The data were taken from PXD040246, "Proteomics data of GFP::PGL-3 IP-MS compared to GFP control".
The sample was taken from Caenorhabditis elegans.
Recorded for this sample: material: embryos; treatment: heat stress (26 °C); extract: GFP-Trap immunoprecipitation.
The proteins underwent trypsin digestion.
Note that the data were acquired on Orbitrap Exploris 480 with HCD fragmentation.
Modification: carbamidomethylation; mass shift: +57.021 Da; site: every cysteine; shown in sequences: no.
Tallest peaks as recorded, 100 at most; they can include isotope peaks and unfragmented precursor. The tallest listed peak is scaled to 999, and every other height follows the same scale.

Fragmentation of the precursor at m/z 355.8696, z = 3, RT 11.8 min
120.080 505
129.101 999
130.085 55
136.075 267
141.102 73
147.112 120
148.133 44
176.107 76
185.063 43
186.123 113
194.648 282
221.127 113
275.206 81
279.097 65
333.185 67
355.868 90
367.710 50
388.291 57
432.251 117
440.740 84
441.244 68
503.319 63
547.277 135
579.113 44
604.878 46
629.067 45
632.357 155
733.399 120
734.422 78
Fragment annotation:
* 147.11 = y1 +K
* 275.21 = y2 +K
* 388.29 = y3 +L
* 194.65 = y3++
* 503.32 = y4 +D
* 632.36 = y5 +E
* 733.40 = y6 +T
* 440.74 = y7++ +F
* 186.12 = b2 +GK
* 129.10 = y1-H2O
* 130.09 = y1-NH3
* 355.87 = prec+++
* 120.08 = imm. F
* 441.24 = y7++ isotope
Top hit: GKFTEDLKK [high]
Modifications: none; Chemical formula: C48H80N12O15; Precursor error: +0.3 ppm; Explained intensity: 69%; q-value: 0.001; Protein: E3 ubiquitin-protein transferase MAEA (maea-1, O18188); Species: Caenorhabditis elegans; Measured neutral mass: 1064.587 Da